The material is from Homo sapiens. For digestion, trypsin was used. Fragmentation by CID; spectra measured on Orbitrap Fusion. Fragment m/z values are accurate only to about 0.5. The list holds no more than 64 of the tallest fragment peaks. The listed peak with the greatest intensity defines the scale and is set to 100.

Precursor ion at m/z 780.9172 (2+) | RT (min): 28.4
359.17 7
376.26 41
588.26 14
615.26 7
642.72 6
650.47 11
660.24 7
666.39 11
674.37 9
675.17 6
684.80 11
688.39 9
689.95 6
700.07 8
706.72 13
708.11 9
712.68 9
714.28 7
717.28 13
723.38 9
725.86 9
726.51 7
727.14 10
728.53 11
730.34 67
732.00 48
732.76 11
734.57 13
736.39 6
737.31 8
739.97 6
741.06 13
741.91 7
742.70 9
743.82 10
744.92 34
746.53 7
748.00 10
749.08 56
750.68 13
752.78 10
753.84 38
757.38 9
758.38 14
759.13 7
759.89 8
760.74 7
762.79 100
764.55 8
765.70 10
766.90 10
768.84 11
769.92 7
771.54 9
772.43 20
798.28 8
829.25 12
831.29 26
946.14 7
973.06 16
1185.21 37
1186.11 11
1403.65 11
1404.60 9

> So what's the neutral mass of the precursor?
The neutral mass is 1559.820 Da, from (m/z − 1.00728) × 2.

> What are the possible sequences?
(+229.16)-EQQDVGSPDK(+229.16)
Posterior probability: 99%

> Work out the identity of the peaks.
730.34 (b4), 732.00 (y5), 376.26 (y1), 1185.21 (b9), 831.29 (y6), 588.26 (y3), 829.25 (b5), 1186.11 (b9 iso1), 615.26 (b3), 714.28 (y5-H2O)

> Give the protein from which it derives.
Serine/threonine-protein kinase WNK2 (WNK2, Q9Y3S1), residues 554 to 563.

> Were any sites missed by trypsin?
There are none.

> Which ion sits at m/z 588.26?
m/z: 588.26 | Ion: y3 | Description: the last 3 residues (PDK), charge 1+